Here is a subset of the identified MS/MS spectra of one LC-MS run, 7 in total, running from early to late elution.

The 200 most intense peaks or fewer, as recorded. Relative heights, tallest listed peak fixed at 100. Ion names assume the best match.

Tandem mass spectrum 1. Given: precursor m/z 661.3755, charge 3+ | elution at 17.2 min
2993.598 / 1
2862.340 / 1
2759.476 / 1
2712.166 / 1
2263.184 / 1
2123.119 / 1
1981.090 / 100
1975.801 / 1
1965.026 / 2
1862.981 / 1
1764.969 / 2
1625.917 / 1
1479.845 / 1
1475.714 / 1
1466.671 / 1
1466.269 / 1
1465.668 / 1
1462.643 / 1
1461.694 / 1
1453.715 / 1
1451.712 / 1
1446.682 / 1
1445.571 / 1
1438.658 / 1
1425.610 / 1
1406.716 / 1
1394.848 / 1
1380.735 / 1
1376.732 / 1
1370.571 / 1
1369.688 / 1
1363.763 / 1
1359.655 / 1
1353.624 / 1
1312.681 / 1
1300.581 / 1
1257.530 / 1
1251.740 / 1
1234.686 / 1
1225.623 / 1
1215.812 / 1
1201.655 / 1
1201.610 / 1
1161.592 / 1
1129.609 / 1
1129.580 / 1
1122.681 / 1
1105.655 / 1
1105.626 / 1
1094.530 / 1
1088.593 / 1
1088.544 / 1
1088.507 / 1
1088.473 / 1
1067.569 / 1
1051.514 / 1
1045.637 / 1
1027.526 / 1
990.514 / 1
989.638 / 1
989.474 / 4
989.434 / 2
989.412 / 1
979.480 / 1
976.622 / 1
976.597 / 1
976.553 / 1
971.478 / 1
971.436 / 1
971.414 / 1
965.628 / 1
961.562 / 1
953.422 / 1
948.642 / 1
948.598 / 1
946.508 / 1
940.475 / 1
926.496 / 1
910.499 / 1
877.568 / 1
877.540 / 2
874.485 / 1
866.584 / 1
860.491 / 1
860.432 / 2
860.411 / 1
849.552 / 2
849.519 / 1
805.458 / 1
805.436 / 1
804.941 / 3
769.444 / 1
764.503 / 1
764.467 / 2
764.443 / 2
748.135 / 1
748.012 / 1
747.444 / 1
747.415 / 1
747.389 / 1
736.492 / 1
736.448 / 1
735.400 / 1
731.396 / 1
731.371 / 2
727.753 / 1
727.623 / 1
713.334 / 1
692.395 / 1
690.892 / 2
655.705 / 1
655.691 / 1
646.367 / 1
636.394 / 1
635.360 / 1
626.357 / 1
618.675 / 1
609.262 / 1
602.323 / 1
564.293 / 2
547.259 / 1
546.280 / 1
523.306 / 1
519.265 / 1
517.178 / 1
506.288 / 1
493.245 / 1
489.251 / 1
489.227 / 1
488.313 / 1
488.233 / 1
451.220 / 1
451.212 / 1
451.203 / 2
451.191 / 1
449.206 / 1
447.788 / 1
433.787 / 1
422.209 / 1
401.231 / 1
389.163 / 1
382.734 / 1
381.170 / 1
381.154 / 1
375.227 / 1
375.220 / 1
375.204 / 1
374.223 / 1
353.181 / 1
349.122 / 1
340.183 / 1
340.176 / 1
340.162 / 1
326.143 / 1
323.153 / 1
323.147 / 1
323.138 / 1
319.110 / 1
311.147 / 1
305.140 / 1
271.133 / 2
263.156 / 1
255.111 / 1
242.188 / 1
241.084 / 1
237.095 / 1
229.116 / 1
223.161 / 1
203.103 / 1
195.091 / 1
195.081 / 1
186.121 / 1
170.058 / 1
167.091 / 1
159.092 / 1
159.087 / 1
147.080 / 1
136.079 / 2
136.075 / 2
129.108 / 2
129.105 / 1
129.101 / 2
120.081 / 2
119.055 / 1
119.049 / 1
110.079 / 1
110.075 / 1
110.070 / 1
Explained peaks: y1 (147.08) | y3 (374.22) | y4 (489.25) | y5 (602.32) | y6 (731.37) | y7 (860.41) | y8 (989.43) | y9 (1088.54) | y10 (1201.61) | b7++ (447.79) | b9 (1122.68) | b10 (1251.74) | b10++ (626.36) | b11 (1380.74) | b11++ (690.89) | b12++ (747.42) | b13++ (804.94) | b14 (1764.97) | y7-NH3++ (422.21) | y8-H2O (971.44) | y11-NH3 (1312.68) | y15-NH3++ (926.50) | b4-NH3 (523.31) | b5-NH3 (636.39) | b6-NH3 (764.44) | b6-NH3++ (382.73) | b7-NH3 (877.54) | b8-NH3 (976.60) | b8-H2O++ (488.31) | b9-NH3 (1105.66) | b10-NH3 (1234.69) | b11-NH3 (1363.76) | b14-NH3++ (874.49) | precursor-NH3+++ (655.71) | y3 M+1 (375.22) | y3 M+1 (375.23) | b13++ M+1 (805.44)
Ranking:
* LNRRIQLVEEELDRAQ (prob. 90%)
Bond coverage: 10 of 15 | Order taken from the database: L1-Q6

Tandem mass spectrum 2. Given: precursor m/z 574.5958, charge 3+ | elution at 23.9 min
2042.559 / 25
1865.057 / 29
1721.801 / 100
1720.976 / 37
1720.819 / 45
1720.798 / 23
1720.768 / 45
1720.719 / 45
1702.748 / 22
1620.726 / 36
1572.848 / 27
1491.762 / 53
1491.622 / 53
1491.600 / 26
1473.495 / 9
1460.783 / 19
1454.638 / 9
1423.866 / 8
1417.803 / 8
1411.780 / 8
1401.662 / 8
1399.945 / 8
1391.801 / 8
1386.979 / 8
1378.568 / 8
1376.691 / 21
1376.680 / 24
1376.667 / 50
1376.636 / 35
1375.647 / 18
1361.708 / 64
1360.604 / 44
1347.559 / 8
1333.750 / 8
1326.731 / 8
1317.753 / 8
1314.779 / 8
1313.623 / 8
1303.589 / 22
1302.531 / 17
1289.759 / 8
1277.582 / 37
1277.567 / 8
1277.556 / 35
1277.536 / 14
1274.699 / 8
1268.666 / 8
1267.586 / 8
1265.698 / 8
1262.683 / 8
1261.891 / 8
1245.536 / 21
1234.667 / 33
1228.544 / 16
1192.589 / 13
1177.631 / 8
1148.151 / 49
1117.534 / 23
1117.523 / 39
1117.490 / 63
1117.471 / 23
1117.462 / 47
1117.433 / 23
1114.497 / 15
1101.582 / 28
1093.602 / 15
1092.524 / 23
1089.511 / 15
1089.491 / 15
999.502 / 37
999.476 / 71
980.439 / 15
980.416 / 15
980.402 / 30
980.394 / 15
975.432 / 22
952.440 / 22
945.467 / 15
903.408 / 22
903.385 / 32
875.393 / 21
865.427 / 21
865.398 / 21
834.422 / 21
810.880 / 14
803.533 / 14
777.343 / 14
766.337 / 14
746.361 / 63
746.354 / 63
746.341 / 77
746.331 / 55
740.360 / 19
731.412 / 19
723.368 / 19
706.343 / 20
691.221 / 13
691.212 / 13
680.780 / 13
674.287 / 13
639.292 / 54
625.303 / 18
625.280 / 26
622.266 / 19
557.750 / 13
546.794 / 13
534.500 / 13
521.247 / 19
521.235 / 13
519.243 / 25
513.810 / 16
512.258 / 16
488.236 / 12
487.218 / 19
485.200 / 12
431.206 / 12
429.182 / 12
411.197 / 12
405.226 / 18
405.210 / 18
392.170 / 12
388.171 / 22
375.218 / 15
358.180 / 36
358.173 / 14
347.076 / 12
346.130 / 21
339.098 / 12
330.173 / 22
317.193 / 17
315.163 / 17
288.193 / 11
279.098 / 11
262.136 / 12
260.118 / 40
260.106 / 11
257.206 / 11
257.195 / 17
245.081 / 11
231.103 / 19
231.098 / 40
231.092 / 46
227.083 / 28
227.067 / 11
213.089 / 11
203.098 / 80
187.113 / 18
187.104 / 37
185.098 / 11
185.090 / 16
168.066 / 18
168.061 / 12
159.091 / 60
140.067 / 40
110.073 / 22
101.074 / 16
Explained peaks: y3 (375.22) | y4 (512.26) | y6 (740.36) | y8 (999.48) | y9 (1114.50) | y9++ (557.75) | y10 (1277.58) | y10++ (639.29) | y11 (1376.64) | y12 (1491.62) | y12++ (746.34) | y13 (1620.73) | y13++ (810.88) | b2 (231.10) | b3 (346.13) | b11 (1347.56) | b11++ (674.29) | b2-H2O (213.09) | a2 (203.10) | int CRVE (488.24) | H immonium (110.07) | W immonium (159.09)
Ranking:
* TEDVYDCRVEHWGL (prob. 99%)
Bond coverage: 9 of 13 | Order taken from the database: C7-R8, V9-E10, W12-L14

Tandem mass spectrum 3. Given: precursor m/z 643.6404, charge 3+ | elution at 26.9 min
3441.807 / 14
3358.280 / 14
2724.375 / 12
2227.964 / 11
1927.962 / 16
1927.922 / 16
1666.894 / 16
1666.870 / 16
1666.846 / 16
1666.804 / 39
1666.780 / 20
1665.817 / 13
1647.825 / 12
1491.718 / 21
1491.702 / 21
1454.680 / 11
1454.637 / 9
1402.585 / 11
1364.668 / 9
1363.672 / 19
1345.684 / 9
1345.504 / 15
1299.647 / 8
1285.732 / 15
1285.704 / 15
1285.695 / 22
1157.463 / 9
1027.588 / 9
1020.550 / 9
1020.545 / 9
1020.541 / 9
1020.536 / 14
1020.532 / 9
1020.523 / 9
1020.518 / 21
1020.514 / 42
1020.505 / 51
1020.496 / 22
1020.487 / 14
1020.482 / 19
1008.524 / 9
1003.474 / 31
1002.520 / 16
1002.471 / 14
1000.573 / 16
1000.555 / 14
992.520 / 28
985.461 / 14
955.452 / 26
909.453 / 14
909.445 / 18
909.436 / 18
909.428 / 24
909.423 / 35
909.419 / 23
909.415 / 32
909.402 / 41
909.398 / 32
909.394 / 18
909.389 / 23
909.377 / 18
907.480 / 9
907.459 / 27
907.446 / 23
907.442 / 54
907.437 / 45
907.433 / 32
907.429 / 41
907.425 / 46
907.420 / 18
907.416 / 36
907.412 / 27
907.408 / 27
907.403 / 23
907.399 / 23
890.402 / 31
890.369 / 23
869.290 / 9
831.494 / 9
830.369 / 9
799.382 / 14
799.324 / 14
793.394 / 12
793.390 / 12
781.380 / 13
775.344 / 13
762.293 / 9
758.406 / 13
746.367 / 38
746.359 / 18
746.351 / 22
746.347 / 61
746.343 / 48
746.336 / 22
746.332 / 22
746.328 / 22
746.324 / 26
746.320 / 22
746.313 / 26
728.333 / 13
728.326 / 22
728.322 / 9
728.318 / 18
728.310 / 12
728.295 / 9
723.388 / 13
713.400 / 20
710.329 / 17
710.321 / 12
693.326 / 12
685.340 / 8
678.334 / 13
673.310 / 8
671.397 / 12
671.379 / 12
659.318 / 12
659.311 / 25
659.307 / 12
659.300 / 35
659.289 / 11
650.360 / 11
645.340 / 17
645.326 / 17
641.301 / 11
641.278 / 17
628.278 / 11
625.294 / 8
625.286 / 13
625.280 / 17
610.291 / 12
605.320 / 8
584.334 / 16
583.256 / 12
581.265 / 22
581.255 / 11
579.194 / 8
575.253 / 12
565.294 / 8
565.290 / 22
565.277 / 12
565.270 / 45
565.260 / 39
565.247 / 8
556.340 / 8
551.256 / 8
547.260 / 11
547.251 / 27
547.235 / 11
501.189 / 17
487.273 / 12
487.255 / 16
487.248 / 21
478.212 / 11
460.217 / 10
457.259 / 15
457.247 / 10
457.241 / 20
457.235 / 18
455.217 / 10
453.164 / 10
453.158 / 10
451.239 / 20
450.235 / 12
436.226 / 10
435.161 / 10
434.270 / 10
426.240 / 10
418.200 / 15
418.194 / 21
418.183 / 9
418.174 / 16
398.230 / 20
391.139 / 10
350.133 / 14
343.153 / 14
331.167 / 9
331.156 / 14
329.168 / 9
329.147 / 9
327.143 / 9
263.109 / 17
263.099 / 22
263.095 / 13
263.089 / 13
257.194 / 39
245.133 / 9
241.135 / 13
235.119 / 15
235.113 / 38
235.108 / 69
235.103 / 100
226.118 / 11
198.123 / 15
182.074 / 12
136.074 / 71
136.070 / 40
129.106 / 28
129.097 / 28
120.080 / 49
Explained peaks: y2 (329.15) | y3 (457.24) | y5 (659.30) | y6 (746.34) | y7 (909.40) | y14 (1666.80) | y15++ (907.44) | b2 (263.10) | b3 (350.13) | b5 (565.26) | b6 (678.33) | b8 (907.42) | b9 (1020.50) | y5-H2O (641.30) | y6-H2O (728.33) | y13-H2O++ (781.38) | b5-H2O (547.25) | b6-NH3++ (331.17) | b8-NH3 (890.40) | b9-H2O (1002.47) | b9-NH3 (1003.47) | b13-H2O (1454.64) | b13-NH3++ (728.32) | a2 (235.11) | int SDK (331.16) | int SSDK (418.19) | int FSSK (450.24) | int YSSD (453.16) | F immonium (120.08) | Y immonium (136.07)
Ranking:
* DFSSKLDNIYSSDKFY (prob. 99%)
Bond coverage: 11 of 15 | Order taken from the database: S4-K5, D7-N8, S12-D13, F15-Y16

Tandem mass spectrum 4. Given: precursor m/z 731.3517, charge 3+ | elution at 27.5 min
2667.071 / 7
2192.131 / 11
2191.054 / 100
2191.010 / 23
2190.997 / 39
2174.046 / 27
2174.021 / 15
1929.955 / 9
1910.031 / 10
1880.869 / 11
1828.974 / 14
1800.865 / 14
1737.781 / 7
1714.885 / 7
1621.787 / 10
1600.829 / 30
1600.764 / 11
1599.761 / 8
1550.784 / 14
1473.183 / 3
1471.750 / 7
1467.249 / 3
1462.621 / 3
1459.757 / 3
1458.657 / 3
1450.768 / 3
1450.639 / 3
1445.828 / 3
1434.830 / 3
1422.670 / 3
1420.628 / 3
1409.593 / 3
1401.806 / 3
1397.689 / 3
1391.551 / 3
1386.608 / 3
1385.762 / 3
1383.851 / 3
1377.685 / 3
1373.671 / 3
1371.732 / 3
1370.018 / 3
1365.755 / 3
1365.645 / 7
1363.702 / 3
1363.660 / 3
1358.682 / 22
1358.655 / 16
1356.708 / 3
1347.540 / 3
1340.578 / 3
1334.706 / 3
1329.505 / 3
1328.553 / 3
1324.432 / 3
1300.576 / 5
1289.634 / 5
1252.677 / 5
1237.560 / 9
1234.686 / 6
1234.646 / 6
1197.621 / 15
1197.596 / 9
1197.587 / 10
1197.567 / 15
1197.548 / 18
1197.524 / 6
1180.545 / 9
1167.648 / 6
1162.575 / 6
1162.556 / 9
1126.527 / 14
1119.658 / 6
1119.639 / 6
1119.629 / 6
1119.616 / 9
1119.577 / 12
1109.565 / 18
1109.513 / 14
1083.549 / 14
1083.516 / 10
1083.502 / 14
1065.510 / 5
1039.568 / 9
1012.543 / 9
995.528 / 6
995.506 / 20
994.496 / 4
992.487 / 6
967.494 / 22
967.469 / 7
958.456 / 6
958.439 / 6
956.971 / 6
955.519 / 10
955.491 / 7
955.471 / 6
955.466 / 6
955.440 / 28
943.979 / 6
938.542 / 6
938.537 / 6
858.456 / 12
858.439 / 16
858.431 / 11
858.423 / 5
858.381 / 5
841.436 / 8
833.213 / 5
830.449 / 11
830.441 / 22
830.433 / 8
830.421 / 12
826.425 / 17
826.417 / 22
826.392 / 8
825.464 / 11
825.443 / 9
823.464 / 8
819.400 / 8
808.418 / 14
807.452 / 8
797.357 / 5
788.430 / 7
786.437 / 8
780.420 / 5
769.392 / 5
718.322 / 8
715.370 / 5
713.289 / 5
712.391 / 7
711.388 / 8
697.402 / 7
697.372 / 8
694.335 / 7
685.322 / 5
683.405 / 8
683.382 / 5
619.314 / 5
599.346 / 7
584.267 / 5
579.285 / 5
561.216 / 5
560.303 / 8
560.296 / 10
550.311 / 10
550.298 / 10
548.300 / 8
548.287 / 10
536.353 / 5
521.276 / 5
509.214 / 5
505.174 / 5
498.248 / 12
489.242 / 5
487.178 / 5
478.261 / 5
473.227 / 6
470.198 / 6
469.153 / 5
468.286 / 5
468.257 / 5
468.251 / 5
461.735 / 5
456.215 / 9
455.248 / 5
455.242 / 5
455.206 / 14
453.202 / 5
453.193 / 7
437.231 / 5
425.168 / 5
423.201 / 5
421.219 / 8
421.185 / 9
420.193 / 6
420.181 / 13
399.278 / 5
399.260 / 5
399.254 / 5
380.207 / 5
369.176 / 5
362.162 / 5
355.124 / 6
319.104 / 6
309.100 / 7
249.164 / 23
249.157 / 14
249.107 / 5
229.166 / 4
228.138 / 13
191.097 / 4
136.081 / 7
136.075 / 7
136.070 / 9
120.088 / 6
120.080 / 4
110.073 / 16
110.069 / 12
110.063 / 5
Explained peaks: y3 (437.23) | y4 (550.30) | y5 (697.37) | y6 (826.42) | y7 (955.44) | y8 (1083.52) | y9 (1197.55) | y13 (1800.87) | y14++ (958.44) | b4 (548.29) | b6 (858.43) | b7 (995.51) | b7++ (498.25) | b8 (1109.51) | b9 (1237.56) | b9++ (619.31) | y3-NH3 (420.18) | y6-H2O (808.42) | y8-H2O (1065.51) | y9-NH3 (1180.55) | b5-NH3 (694.34) | b7-H2O++ (489.24) | b13-H2O (1737.78) | a2 (249.16) | a6 (830.42) | a7 (967.49) | int HNQE (509.21) | H immonium (110.07) | F immonium (120.08) | Y immonium (136.08)
Ranking:
* YLDRYFHNQEEFLRFD (prob. 99%)
Bond coverage: 11 of 15 | Order taken from the database: Y1-L2, Y5-F6, R14-D16

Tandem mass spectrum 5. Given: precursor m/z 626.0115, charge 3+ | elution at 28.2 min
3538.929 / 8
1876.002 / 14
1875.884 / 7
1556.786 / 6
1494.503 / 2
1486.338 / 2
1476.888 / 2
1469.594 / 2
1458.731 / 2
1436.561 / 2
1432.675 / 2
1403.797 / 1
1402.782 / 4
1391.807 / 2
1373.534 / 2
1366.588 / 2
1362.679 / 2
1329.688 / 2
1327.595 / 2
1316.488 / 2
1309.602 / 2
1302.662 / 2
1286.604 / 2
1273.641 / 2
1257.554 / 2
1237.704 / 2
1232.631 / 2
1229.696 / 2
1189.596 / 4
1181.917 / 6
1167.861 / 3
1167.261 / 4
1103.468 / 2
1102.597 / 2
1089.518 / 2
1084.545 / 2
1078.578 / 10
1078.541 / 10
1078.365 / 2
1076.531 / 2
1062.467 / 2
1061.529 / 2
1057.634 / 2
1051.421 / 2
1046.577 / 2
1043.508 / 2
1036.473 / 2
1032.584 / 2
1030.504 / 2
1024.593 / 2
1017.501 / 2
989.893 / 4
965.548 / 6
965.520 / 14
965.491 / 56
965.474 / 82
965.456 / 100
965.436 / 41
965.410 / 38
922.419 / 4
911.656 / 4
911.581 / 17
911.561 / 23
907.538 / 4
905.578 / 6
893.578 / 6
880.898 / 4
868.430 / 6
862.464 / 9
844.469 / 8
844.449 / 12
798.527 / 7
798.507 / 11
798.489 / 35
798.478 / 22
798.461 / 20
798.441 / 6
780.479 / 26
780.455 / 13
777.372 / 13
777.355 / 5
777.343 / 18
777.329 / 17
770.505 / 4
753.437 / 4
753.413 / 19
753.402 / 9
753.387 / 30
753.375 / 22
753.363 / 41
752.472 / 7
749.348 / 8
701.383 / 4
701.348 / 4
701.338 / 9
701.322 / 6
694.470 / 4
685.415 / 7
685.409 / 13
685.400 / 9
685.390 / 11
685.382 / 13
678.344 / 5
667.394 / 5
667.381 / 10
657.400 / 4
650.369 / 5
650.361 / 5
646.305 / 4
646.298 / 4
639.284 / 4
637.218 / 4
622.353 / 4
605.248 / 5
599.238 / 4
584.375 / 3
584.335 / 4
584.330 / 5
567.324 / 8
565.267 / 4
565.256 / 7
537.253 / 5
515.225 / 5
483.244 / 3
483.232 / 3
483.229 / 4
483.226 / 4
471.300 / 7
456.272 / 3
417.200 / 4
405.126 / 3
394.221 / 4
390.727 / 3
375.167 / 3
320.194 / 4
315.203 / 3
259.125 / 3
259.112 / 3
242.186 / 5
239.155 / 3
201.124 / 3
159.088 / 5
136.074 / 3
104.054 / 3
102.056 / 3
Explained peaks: y6 (753.38) | y8 (965.46) | y8++ (483.23) | y9 (1078.54) | b5 (584.34) | b6 (685.39) | b7 (798.48) | b8 (911.56) | b14++ (844.45) | y9-NH3 (1061.53) | b5-NH3 (567.32) | b6-H2O (667.38) | b7-H2O (780.46) | a6 (657.40) | precursor (1876.00) | int LKQT (471.30) | int YRNM (565.26) | int PDYRN (646.30) | int PDYRNM (777.34) | M immonium (104.05) | Y immonium (136.07)
Ranking:
* VDLKQTIIPDYRNMIG (prob. 99%)
Bond coverage: 6 of 15 | Order taken from the database: V1-Q5, P9-D10, Y11-M14, I15-G16

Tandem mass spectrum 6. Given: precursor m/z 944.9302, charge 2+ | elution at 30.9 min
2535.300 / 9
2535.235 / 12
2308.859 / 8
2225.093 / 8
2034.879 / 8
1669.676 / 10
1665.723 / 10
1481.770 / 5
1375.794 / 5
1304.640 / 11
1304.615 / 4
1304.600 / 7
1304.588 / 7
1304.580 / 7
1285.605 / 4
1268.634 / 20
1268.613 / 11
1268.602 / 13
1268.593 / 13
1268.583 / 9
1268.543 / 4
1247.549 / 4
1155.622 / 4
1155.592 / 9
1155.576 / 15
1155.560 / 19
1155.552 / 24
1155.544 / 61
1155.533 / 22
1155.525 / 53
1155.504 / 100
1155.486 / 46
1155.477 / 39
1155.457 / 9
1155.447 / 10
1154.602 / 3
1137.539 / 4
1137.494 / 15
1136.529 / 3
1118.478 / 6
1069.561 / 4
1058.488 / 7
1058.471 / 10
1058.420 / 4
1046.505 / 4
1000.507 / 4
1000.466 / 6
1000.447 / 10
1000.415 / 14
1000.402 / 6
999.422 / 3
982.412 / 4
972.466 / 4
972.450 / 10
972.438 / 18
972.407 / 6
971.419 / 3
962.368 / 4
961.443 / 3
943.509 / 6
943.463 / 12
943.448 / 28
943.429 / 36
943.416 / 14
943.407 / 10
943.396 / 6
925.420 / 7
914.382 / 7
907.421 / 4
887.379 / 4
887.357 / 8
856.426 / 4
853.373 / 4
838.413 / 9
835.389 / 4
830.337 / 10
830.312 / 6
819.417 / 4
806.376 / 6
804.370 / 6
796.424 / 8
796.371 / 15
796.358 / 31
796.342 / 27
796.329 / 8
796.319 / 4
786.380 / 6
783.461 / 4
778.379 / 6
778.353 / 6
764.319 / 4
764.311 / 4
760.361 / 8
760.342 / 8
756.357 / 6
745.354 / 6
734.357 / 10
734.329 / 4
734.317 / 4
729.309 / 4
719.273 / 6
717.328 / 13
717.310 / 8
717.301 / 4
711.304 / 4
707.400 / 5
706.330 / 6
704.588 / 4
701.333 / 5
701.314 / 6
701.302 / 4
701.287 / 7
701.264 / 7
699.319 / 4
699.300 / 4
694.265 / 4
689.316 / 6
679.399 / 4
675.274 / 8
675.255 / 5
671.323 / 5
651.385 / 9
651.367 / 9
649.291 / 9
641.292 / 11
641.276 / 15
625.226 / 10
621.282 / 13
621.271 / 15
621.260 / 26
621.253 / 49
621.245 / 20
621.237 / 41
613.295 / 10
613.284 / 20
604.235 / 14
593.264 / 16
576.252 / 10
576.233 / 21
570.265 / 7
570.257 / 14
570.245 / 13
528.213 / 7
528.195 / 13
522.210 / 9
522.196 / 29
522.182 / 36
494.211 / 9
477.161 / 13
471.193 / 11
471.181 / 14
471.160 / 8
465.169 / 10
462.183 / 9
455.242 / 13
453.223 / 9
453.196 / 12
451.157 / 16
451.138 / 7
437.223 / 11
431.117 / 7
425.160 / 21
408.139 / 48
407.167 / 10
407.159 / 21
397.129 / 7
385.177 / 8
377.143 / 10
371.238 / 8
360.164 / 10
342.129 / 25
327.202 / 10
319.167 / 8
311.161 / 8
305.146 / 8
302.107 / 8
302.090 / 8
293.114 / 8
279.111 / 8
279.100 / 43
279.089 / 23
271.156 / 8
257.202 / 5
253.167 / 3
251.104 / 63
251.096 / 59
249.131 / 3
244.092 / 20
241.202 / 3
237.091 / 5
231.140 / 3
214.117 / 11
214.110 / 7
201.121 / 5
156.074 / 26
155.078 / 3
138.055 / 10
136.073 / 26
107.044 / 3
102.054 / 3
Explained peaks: y1 (156.07) | y4 (455.24) | y5 (570.26) | y6 (699.30) | y7 (796.34) | y9 (1058.47) | y10 (1155.50) | y11 (1268.58) | y15++ (887.38) | b2 (279.10) | b3 (408.14) | b4 (522.18) | b5 (621.25) | b6 (734.36) | y4-H2O (437.22) | y7-H2O (778.35) | y8-H2O (925.42) | y10-H2O (1137.49) | b5-NH3 (604.24) | b6-NH3 (717.33) | a2 (251.10) | a5 (593.26) | int NVI (327.20) | int PED (342.13) | int YEN (407.16) | int PEDE (471.18) | int PEDEG (528.20) | int PEDEGI (641.28) | int PDFPED (701.29) | E immonium (102.05) | Y immonium (136.07)
Ranking:
* DYENVIPDFPEDEGIH (prob. 99%)
Bond coverage: 12 of 15 | Order taken from the database: D8-F9, E13-I15

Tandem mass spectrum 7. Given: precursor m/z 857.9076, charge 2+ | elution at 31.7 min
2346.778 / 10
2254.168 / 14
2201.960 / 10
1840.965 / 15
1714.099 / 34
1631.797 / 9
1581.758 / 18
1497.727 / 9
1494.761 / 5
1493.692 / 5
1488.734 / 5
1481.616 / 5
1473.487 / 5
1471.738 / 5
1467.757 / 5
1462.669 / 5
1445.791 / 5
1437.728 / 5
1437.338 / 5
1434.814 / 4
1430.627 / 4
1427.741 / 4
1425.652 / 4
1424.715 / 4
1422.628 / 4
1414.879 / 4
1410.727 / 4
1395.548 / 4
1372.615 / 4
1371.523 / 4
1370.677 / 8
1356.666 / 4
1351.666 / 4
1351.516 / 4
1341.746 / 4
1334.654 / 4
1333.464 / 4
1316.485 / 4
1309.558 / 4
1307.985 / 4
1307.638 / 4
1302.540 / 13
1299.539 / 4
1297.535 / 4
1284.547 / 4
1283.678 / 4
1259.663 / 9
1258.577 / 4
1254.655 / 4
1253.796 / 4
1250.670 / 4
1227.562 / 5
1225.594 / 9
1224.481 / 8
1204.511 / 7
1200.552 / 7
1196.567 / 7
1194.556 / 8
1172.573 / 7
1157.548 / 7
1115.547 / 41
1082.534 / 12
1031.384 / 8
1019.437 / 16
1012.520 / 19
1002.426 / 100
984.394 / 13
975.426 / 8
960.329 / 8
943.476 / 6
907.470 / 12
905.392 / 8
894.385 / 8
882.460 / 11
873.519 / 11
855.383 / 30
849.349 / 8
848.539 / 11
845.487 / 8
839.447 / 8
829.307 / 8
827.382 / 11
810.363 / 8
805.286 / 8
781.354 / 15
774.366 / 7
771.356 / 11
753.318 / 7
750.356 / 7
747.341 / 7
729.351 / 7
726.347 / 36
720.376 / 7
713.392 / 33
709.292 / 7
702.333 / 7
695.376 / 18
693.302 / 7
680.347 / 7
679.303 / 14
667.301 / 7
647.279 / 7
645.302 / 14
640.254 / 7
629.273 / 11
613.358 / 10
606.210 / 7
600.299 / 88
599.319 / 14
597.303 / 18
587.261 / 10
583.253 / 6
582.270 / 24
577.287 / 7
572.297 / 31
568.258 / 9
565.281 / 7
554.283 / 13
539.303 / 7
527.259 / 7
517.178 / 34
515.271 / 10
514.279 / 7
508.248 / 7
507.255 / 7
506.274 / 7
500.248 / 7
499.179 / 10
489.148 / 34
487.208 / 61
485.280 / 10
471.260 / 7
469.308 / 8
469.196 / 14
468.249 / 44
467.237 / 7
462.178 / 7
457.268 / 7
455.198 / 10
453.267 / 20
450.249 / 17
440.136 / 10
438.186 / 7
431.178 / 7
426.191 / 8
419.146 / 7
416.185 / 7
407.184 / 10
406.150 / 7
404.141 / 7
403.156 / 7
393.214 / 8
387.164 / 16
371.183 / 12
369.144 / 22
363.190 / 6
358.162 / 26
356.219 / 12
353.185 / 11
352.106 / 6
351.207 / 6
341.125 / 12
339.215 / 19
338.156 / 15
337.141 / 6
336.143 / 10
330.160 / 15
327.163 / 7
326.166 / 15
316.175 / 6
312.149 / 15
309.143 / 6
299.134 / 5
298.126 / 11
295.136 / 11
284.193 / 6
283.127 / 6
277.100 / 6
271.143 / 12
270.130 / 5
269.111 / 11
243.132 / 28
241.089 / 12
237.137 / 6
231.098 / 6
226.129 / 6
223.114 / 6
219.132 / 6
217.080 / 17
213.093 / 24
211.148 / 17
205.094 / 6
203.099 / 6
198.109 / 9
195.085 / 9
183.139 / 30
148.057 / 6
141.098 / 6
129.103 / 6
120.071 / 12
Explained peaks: y2 (277.10) | y3 (406.15) | y7 (905.39) | y8 (1002.43) | y9 (1115.55) | b3 (358.16) | b4 (487.21) | b5 (600.30) | b6 (713.39) | y4-H2O (517.18) | y8-H2O (984.39) | b4-H2O (469.20) | b5-H2O (582.27) | b6-H2O (695.38) | a2 (217.08) | a3 (330.16) | a5 (572.30) | int PIQ (339.22) | int IEI (356.22) | int QEE-H2O (369.14) | int QEE (387.16) | int PIQE (468.25) | int IEII (469.31) | int DIEI (471.26) | int IQEE (500.25) | int PIQEE (597.30) | int PIQEEE (726.35)
Ranking:
* EDIEIIPIQEEEEE (prob. 90%)
Bond coverage: 7 of 13 | Order taken from the database: E1-I3, I8-E11

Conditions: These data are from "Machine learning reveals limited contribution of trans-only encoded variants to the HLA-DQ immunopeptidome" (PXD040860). Taxonomy: Homo sapiens. Digestion enzyme: none used. Recorded on TripleTOF 5600.